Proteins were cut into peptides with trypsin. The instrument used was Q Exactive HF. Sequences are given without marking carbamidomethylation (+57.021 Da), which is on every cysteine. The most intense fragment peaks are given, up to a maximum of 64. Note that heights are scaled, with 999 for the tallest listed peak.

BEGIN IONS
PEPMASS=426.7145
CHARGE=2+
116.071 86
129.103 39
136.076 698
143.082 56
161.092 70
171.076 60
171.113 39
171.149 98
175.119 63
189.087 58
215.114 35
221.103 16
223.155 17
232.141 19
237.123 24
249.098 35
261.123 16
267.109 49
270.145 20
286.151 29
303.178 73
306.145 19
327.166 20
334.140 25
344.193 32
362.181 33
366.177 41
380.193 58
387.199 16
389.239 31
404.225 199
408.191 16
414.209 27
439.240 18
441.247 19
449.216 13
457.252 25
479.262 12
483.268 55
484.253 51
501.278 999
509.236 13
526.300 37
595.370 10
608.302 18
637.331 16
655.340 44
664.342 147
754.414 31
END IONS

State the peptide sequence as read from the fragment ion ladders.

Precursor m/z 426.7145, charge 2+, neutral mass 851.414 Da.

y-ion series, C-terminus onward, starting at 19.018 (water plus a proton):
y1 175.119: +156.101 = R
y2 232.141: +57.022 = G
y3 303.178: +71.037 = A
y4 404.225: +101.047 = T
y5 501.278: +97.053 = P
y6 664.342: +163.064 = Y
Step from the final y ion to the whole peptide (MH+): 188.08 = perhaps G + M, or S + T (order unknown)

Putting the steps together: [188.08 Da]YPTAGR. This is not a full sequence.

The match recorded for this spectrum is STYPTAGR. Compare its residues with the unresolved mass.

188.08 = ST (calculated 188.080)
Whole peptide: calculated 851.414 Da, measured 851.414.

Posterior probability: 99%
Fragment matches:
- Y immonium, 136.076
- a2, 161.092
- b2-H2O, 171.076
- y1, 175.119
- b2, 189.087
- y2-NH3, 215.114
- y2, 232.141
- YP internal, 261.123
- PTA internal, 270.145
- y3-NH3, 286.151
- y3, 303.178
- PTAG internal, 327.166
- b3-H2O, 334.140
- y4-NH3, 387.199
- y4, 404.225
- y5-H2O, 483.268
- y5-NH3, 484.253
- y5, 501.278
- y6, 664.342